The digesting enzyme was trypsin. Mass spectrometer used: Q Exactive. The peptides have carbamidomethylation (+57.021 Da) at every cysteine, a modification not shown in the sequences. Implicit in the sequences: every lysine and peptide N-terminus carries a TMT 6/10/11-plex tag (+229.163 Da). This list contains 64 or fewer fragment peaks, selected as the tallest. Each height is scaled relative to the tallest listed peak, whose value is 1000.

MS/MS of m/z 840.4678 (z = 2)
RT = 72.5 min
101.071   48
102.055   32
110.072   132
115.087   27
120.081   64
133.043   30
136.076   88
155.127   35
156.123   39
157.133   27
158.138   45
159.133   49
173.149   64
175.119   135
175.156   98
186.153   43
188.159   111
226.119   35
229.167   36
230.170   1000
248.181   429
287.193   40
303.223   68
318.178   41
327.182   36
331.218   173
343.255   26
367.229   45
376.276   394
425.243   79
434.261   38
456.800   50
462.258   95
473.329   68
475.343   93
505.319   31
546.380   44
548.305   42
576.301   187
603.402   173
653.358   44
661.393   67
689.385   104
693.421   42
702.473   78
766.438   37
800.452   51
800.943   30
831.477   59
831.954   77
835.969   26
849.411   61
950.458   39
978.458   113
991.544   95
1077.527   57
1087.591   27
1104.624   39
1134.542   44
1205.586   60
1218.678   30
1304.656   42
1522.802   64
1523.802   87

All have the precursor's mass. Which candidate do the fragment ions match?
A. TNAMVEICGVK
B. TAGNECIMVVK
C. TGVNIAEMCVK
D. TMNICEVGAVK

Final answer: D, TMNICEVGAVK.

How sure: 0.99
Peak assignments:
376.28,y1 +K
475.34,y2 +V
546.38,y3 +A
603.40,y4 +G
702.47,y5 +V
991.54,y7 +CE
1104.62,y8 +I
1218.68,y9 +N
331.22,b1 +T
462.26,b2 +M
576.30,b3 +N
689.39,b4 +I
849.41,b5 +C
978.46,b6 +E
1077.53,b7 +V
1134.54,b8 +G
1205.59,b9 +A
1304.66,b10 +V
303.22,a1
434.26,a2
548.31,a3
661.39,a4
950.46,a6
831.95,prec-17(2+)
102.06,immonium E
133.04,immonium C(cam)
230.17,intact tag